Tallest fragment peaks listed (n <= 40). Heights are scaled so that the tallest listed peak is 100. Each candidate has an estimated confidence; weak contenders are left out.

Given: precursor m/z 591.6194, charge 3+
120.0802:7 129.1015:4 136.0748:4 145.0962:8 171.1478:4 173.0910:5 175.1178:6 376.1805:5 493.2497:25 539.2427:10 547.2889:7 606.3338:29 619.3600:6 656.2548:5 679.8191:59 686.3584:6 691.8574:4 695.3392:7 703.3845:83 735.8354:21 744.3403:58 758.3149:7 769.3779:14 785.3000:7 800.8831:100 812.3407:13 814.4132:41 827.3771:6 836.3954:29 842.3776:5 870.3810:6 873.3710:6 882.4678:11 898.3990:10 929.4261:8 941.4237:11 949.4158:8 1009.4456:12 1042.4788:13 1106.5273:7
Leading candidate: TALEFSVGNEPLGNFR with a sodium ion in place of a proton (+21.982 Da) (unlocalised)
Est. probability: 90%
Source protein: GMP phosphodiesterase delta subunit domain-containing protein (PPAR00522_LOCUS244, A0A7S0UIK8)
Protein positions: 94-109
Neutral mass: 1771.836 Da
Ion assignments:
m/z 175.1178: y1+
m/z 493.2497: y4+
m/z 606.3338: y5+
m/z 703.3845: y6+
m/z 744.3403: y13++
m/z 800.8831: y14++
m/z 836.3954: y15++
m/z 173.0910: b2+
m/z 827.3771: b8+
m/z 941.4237: b9+
m/z 686.3584: y6-NH3+
m/z 814.4132: y7-H2O+
m/z 929.4261: y8-NH3+
m/z 735.8354: y13-NH3++
m/z 145.0962: a2+
m/z 120.0802: Imm-F

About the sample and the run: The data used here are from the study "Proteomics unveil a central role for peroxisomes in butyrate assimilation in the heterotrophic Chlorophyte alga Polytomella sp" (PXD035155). The sample was taken from Polytomella sp. SAG 198.80. The sample: strain: SAG 198.80; material: cells; medium: HAP medium with acetate (1 gC/L); time: exponential growth phase. The protein sample was treated with trypsin for digestion. MS/MS acquired on Q Exactive HF.